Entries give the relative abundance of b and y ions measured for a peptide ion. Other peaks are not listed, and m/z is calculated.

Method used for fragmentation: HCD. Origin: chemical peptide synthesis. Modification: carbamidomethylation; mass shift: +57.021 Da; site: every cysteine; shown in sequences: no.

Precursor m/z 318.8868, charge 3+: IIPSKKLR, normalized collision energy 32
{"mz": 175.119, "i": 639} y1
{"mz": 288.203, "i": 160} y2
{"mz": 316.216, "i": 130} y5^2
{"mz": 364.742, "i": 330} y6^2
{"mz": 416.298, "i": 310} y3
{"mz": 544.393, "i": 380} y4
{"mz": 631.425, "i": 999} y5
{"mz": 728.478, "i": 70} y6

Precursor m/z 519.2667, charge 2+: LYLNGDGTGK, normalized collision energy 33
{"mz": 147.113, "i": 220} y1
{"mz": 204.134, "i": 130} y2
{"mz": 277.155, "i": 430} b2
{"mz": 305.182, "i": 80} y3
{"mz": 362.203, "i": 270} y4
{"mz": 477.230, "i": 80} y5
{"mz": 534.252, "i": 410} y6
{"mz": 648.295, "i": 619} y7
{"mz": 761.379, "i": 999} y8
{"mz": 924.442, "i": 280} y9

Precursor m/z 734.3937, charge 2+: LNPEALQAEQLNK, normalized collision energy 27
{"mz": 147.113, "i": 20} y1
{"mz": 228.134, "i": 120} b2
{"mz": 261.156, "i": 40} y2
{"mz": 374.240, "i": 30} y3
{"mz": 454.230, "i": 10} b4
{"mz": 502.298, "i": 30} y4
{"mz": 525.267, "i": 30} b5
{"mz": 620.830, "i": 999} y11^2
{"mz": 631.341, "i": 40} y5
{"mz": 638.351, "i": 20} b6
{"mz": 677.852, "i": 20} y12^2
{"mz": 702.378, "i": 80} y6
{"mz": 830.437, "i": 70} y7
{"mz": 943.521, "i": 60} y8
{"mz": 1014.558, "i": 70} y9
{"mz": 1143.600, "i": 20} y10
{"mz": 1240.653, "i": 110} y11

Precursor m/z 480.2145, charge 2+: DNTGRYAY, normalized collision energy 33
{"mz": 182.081, "i": 999} y1
{"mz": 230.077, "i": 340} b2
{"mz": 253.118, "i": 110} y2
{"mz": 331.125, "i": 60} b3
{"mz": 544.247, "i": 120} b5
{"mz": 572.283, "i": 130} y4
{"mz": 629.304, "i": 869} y5
{"mz": 707.311, "i": 110} b6
{"mz": 730.352, "i": 959} y6
{"mz": 778.348, "i": 180} b7

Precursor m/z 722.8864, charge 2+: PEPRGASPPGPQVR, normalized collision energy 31
{"mz": 175.119, "i": 40} y1
{"mz": 227.103, "i": 10} b2
{"mz": 480.257, "i": 20} b4
{"mz": 586.296, "i": 10} b12^2
{"mz": 609.839, "i": 999} y12^2
{"mz": 635.831, "i": 10} b13^2
{"mz": 695.347, "i": 30} b7
{"mz": 750.426, "i": 50} y7
{"mz": 837.458, "i": 20} y8
{"mz": 946.474, "i": 20} b10
{"mz": 965.516, "i": 50} y10
{"mz": 1270.654, "i": 20} b13

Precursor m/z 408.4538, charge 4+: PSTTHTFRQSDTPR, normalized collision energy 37
{"mz": 175.119, "i": 480} y1
{"mz": 185.092, "i": 180} b2
{"mz": 262.627, "i": 30} b5^2
{"mz": 272.172, "i": 370} y2
{"mz": 286.140, "i": 40} b3
{"mz": 287.151, "i": 80} y7^3
{"mz": 373.219, "i": 989} y3
{"mz": 415.543, "i": 190} y10^3
{"mz": 420.199, "i": 20} b11^3
{"mz": 430.223, "i": 100} y7^2
{"mz": 449.225, "i": 20} y11^3
{"mz": 486.232, "i": 20} b13^3
{"mz": 488.246, "i": 150} y4
{"mz": 503.757, "i": 390} y8^2
{"mz": 511.918, "i": 30} y13^3
{"mz": 554.281, "i": 999} y9^2
{"mz": 575.278, "i": 220} y5
{"mz": 622.810, "i": 430} y10^2
{"mz": 625.294, "i": 20} b6
{"mz": 673.334, "i": 280} y11^2
{"mz": 703.337, "i": 240} y6
{"mz": 723.858, "i": 30} y12^2

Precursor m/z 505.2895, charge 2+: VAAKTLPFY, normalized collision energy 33
{"mz": 171.113, "i": 320} b2
{"mz": 182.081, "i": 999} y1
{"mz": 242.150, "i": 30} b3
{"mz": 329.150, "i": 260} y2
{"mz": 341.218, "i": 130} b7^2
{"mz": 370.245, "i": 70} b4
{"mz": 426.202, "i": 529} y3
{"mz": 471.293, "i": 80} b5
{"mz": 539.286, "i": 60} y4
{"mz": 584.377, "i": 500} b6
{"mz": 681.429, "i": 60} b7
{"mz": 768.429, "i": 70} y6
{"mz": 828.498, "i": 200} b8
{"mz": 839.466, "i": 300} y7
{"mz": 910.503, "i": 190} y8

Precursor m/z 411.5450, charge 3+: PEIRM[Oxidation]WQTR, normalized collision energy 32
{"mz": 175.119, "i": 999} y1
{"mz": 227.103, "i": 642} b2
{"mz": 248.648, "i": 214} b4^2
{"mz": 276.167, "i": 500} y2
{"mz": 404.225, "i": 500} y3
{"mz": 447.224, "i": 143} y6^2
{"mz": 503.766, "i": 785} y7^2
{"mz": 568.287, "i": 999} y8^2
{"mz": 590.305, "i": 428} y4

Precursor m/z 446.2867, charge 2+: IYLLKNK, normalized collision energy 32
{"mz": 147.113, "i": 50} y1
{"mz": 261.156, "i": 450} y2
{"mz": 277.155, "i": 599} b2
{"mz": 308.213, "i": 62} y5^2
{"mz": 389.251, "i": 387} y3
{"mz": 389.745, "i": 187} y6^2
{"mz": 390.239, "i": 187} b3
{"mz": 502.335, "i": 475} y4
{"mz": 615.419, "i": 999} y5
{"mz": 778.482, "i": 649} y6

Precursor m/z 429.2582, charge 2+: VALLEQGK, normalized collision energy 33
{"mz": 147.113, "i": 999} y1
{"mz": 171.113, "i": 539} b2
{"mz": 204.134, "i": 230} y2
{"mz": 284.197, "i": 90} b3
{"mz": 332.193, "i": 280} y3
{"mz": 461.235, "i": 350} y4
{"mz": 574.320, "i": 500} y5
{"mz": 687.404, "i": 559} y6
{"mz": 758.441, "i": 430} y7

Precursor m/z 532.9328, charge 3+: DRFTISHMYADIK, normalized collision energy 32
{"mz": 147.113, "i": 480} y1
{"mz": 260.197, "i": 889} y2
{"mz": 429.217, "i": 509} b7^2
{"mz": 439.215, "i": 30} y7^2
{"mz": 446.261, "i": 40} y4
{"mz": 494.737, "i": 380} b8^2
{"mz": 520.251, "i": 50} b4
{"mz": 576.269, "i": 220} b9^2
{"mz": 609.324, "i": 160} y5
{"mz": 611.787, "i": 170} b10^2
{"mz": 633.336, "i": 190} b5
{"mz": 669.301, "i": 999} b11^2
{"mz": 720.367, "i": 400} b6
{"mz": 740.365, "i": 230} y6
{"mz": 741.382, "i": 100} y12^2
{"mz": 857.426, "i": 220} b7
{"mz": 988.467, "i": 40} b8

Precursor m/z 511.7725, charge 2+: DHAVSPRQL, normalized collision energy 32
{"mz": 132.102, "i": 40} y1
{"mz": 253.093, "i": 939} b2
{"mz": 324.130, "i": 440} b3
{"mz": 382.196, "i": 40} b7^2
{"mz": 423.199, "i": 80} b4
{"mz": 446.225, "i": 20} b8^2
{"mz": 454.259, "i": 190} y8^2
{"mz": 510.231, "i": 30} b5
{"mz": 513.314, "i": 150} y4
{"mz": 600.346, "i": 460} y5
{"mz": 699.415, "i": 639} y6
{"mz": 763.385, "i": 60} b7
{"mz": 770.452, "i": 999} y7

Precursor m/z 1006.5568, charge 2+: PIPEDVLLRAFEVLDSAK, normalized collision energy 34
{"mz": 147.113, "i": 133} y1
{"mz": 211.144, "i": 111} b2
{"mz": 218.150, "i": 67} y2
{"mz": 305.182, "i": 178} y3
{"mz": 420.209, "i": 89} y4
{"mz": 533.293, "i": 67} y5
{"mz": 632.361, "i": 44} y6
{"mz": 730.927, "i": 67} y13^2
{"mz": 788.441, "i": 44} y14^2
{"mz": 901.488, "i": 999} y16^2
{"mz": 958.030, "i": 67} y17^2
{"mz": 1135.611, "i": 44} y10
{"mz": 1248.695, "i": 22} y11
{"mz": 1361.779, "i": 22} y12
{"mz": 1380.752, "i": 67} b12
{"mz": 1479.821, "i": 44} b13
{"mz": 1707.932, "i": 89} b15
{"mz": 1801.969, "i": 200} y16

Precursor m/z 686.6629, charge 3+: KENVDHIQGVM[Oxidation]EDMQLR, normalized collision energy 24
{"mz": 175.119, "i": 608} y1
{"mz": 258.145, "i": 217} b2
{"mz": 288.203, "i": 304} y2
{"mz": 362.175, "i": 347} b6^2
{"mz": 418.717, "i": 260} b7^2
{"mz": 469.707, "i": 478} y7^2
{"mz": 482.746, "i": 999} b8^2
{"mz": 511.257, "i": 434} b9^2
{"mz": 547.302, "i": 694} y4
{"mz": 560.791, "i": 694} b10^2
{"mz": 586.283, "i": 260} b5
{"mz": 611.781, "i": 478} y10^2
{"mz": 634.309, "i": 391} b11^2
{"mz": 662.329, "i": 304} y5
{"mz": 668.323, "i": 694} y11^2
{"mz": 723.342, "i": 738} b6
{"mz": 736.853, "i": 391} y12^2
{"mz": 756.343, "i": 391} b13^2
{"mz": 791.372, "i": 478} y6
{"mz": 794.366, "i": 260} y13^2
{"mz": 836.426, "i": 434} b7
{"mz": 900.922, "i": 738} y15^2
{"mz": 938.407, "i": 738} y7
{"mz": 965.443, "i": 955} y16^2
{"mz": 1094.497, "i": 694} y9